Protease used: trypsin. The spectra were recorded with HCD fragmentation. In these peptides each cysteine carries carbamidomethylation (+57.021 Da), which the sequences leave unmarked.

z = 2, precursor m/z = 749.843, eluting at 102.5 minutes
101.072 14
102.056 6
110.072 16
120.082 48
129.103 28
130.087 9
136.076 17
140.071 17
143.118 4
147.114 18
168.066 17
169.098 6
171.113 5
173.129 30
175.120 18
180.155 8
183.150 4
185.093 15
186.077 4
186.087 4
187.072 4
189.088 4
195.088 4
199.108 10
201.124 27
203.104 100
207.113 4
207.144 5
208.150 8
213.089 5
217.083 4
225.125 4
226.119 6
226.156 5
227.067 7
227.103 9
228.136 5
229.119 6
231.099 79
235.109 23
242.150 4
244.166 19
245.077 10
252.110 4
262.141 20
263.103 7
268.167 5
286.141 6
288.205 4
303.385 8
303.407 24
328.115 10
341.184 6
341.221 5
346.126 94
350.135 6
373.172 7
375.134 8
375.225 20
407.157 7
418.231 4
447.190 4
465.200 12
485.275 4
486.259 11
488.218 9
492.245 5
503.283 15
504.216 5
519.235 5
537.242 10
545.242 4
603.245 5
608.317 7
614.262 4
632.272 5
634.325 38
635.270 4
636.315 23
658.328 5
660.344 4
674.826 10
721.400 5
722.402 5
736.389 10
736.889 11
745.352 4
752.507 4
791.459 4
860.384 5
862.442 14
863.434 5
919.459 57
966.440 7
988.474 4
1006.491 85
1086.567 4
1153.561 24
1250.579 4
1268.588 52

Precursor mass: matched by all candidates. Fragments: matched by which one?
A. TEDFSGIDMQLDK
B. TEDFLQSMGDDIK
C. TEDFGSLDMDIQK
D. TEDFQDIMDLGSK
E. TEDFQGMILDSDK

Which one? A, TEDFSGIDMQLDK.

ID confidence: near certain, 99%
Identified fragments: Q immonium (101.072); E immonium (102.056); F immonium (120.082); y1-H2O (129.103); y1-NH3 (130.087); int. GI-CO (143.118); y1 (147.114); int. GI (171.113); int. ID-CO (201.124); a2 (203.104); int. FS-CO (207.113); b2-H2O (213.089); int. ED-CO (217.083); int. ED-H2O (227.067); int. ID (229.119); b2 (231.099); int. FS (235.109); int. QL (242.150); int. ED (245.077); y2 (262.141); int. DF (263.103); int. GID (286.141); b3-H2O (328.115); b3 (346.126); int. DFS (350.135); int. SGID (373.172); int. DMQ (375.134); y3 (375.225); int. DFSG (407.157); y4-H2O (485.275); y4-NH3 (486.259); int. IDMQ (488.218); y4 (503.283); y5 (634.325); y7 (862.442); y8 (919.459); y9-H2O (988.474); y9 (1006.491); y10 (1153.561); y11-H2O (1250.579); y11 (1268.588)